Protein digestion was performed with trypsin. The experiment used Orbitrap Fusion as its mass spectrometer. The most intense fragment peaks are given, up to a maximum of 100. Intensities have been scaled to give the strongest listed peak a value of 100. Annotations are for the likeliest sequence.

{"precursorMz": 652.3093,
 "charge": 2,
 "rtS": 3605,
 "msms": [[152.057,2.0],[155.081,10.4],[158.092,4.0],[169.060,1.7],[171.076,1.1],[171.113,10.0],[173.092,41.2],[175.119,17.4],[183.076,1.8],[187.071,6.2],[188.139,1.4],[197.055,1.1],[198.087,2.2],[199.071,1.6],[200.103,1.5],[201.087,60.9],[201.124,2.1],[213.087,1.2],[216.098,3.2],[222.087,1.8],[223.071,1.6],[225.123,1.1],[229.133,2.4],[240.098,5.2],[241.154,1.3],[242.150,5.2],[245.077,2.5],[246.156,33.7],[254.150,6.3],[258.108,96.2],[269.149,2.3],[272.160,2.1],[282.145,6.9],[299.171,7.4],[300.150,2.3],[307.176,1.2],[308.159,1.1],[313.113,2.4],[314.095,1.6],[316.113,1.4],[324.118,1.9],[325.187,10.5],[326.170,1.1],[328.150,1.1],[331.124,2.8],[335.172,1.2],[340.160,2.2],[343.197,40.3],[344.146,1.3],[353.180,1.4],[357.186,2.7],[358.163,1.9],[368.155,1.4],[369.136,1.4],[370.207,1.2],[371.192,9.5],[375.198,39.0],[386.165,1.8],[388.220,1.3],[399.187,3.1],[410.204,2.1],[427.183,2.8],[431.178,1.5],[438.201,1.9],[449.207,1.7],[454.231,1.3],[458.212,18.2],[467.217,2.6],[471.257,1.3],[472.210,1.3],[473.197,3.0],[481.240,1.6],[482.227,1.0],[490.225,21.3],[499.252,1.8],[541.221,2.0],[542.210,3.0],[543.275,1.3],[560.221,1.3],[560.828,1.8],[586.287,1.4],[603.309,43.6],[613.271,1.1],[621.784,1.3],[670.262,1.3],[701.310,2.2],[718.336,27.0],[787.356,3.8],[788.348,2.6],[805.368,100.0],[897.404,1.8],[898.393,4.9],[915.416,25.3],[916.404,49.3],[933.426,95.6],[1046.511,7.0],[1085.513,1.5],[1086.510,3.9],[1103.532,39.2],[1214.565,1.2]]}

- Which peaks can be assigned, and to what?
  158.09: y1-NH3 | 169.06: internal EG-H2O | 171.11: internal GI | 173.09: a2 | 175.12: y1 | 183.08: b2-H2O | 187.07: internal EG | 198.09: internal QS-H2O | 201.09: b2 | 216.10: internal QS | 240.10: b3-H2O | 242.15: internal IQ | 245.08: internal DE | 246.16: y2 | 258.11: b3 | 299.17: internal GIQ | 313.11: internal QSD-H2O | 316.11: internal DEA | 331.12: internal QSD | 343.20: a4 | 344.15: internal DLD | 353.18: b4-H2O | 357.19: y3-H2O | 358.16: internal LDE | 371.19: b4 | 375.20: y3 | 431.18: internal SDLD | 458.21: y8-H2O^2+ | 467.22: y8^2+ | 471.26: a5 | 472.21: y4-H2O | 473.20: y4-NH3 | 481.24: b5-H2O | 482.23: b5-NH3 | 490.23: y4 | 499.25: b5 | 586.29: b6 | 603.31: y5 | 701.31: b7 | 718.34: y6 | 787.36: y7-H2O | 788.35: y7-NH3 | 805.37: y7 | 915.42: y8-H2O | 916.40: y8-NH3 | 933.43: y8 | 1046.51: y9 | 1085.51: y10-H2O | 1086.51: y10-NH3 | 1103.53: y10 | 1214.57: y11-H2O

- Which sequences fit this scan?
  AEGIQSDLDEAR [0.99]